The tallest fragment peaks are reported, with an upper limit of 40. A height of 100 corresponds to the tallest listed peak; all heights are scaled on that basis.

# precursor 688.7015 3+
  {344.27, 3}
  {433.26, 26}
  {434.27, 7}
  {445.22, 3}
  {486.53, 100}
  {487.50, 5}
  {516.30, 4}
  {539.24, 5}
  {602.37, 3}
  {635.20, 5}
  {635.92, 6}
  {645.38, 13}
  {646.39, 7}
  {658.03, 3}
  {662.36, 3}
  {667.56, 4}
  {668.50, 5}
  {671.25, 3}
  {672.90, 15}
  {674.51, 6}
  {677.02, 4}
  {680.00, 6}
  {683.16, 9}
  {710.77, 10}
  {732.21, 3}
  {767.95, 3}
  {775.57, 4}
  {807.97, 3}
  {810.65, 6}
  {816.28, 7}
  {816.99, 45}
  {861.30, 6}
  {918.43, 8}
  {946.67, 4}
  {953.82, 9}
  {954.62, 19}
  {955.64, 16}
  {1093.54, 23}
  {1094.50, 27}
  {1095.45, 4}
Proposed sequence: (+229.16)-NTAGGSNFDGLRPN(+0.98)GK(+229.16)
Certainty: 0.85
Alternatives: nothing close
PTMs: a TMT 6/10/11-plex tag on the N-terminus, deamidation on N14 and a TMT 6/10/11-plex tag on K16 | Chemical formula: C82[13C]8H144N24[15N]2O29 | Share of listed intensity explained: 51% | Bond coverage: 7 of 15 | Protein: Type II inositol 1,4,5-trisphosphate 5-phosphatase (INPP5B, P32019) | Order not shown by the fragments: G4-S6, N7-D9, G10-R12, P13-N14, G15-K16
Peaks accounted for: 433.26 -> y2, 645.38 -> y4, 486.53 -> y7(2+), 674.51 -> y10(2+), 810.65 -> y14(2+), 344.27 -> b1, 445.22 -> b2, 516.30 -> b3, 1093.54 -> b9, 710.77 -> b12(2+), 954.62 -> y7-NH3, 434.27 -> y2 iso1, 646.39 -> y4 iso1

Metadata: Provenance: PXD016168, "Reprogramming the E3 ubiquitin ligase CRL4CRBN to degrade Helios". Sample species: Homo sapiens. Sample conditions: run type: fraction series; strain: Jurkat; material: cells; health: T-cell acute lymphoblastic leukemia cell line; time: 4 hours; tmt channels: vehicle (DMSO) x3, ALV1 1 µM, ALV2 1 µM; fraction: 6. Proteins were cut into peptides with trypsin. Instrument = Orbitrap Fusion Lumos; fragmentation = CID. Fragment tolerance: 0.5 m/z.